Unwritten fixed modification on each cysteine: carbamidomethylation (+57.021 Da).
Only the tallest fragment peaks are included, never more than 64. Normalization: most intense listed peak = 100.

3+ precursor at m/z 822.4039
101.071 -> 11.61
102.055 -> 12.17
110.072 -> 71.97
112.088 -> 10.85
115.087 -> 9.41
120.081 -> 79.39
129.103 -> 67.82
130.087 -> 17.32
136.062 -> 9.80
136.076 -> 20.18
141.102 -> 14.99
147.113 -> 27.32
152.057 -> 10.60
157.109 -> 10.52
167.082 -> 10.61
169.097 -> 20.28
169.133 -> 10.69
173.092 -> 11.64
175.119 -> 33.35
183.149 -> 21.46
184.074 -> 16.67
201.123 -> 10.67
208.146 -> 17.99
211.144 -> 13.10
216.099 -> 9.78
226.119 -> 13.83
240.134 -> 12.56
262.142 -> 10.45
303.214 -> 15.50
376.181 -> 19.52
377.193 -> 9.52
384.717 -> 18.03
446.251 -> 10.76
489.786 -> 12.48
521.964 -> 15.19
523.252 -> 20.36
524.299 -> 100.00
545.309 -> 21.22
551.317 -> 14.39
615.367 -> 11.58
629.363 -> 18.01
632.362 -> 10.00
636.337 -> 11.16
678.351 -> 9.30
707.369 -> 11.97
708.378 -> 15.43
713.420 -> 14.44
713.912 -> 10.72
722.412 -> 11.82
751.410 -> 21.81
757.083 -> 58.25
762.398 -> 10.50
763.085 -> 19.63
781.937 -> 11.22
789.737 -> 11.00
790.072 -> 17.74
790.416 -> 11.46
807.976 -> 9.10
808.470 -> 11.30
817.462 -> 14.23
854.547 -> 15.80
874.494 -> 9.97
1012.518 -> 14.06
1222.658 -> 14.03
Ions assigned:
- 110.072: immonium H
- 112.088: immonium R-NH3
- 120.081: immonium F
- 129.103: y1-H2O
- 130.087: y1-NH3
- 147.113: y1
- 240.134: internal-AAP
- 262.142: y2
- 376.181: y3
- 377.193: internal-PAHA
- 384.717: b7-H3PO4^2
- 446.251: b4
- 489.786: b9-H3PO4^2
- 523.252: y4
- 636.337: y5
- 678.351: b12-H3PO4^2
- 707.369: y6
- 751.410: y14-H3PO4^2
- 762.398: b14-H3PO4^2
- 789.737: parent-H3PO4^3
- 790.072: parent-H3PO4^3 M+1
- 1012.518: y9
- 1222.658: y11
ID: RFAAPS(+79.97)RPLS(+79.97)PLPAHALFNDK
P(correct): 99%
Alternative assignments: none
Mods: phosphorylation on S6 and phosphorylation on S10
Cleavages seen: 9 of 20
Organism: Neurospora crassa

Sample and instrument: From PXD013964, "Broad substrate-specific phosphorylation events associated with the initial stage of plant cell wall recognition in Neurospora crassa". organism=Neurospora crassa. Sample details: strain: FGSC 2489; genotype: wild type; medium: Vogel's salts, pre-grown on 2% sucrose; treatment: cellobiose; dose: 0.5%; time: 2 minute; extract: IMAC phosphopeptide enrichment. The digestion used trypsin. For these measurements the instrument was Q Exactive.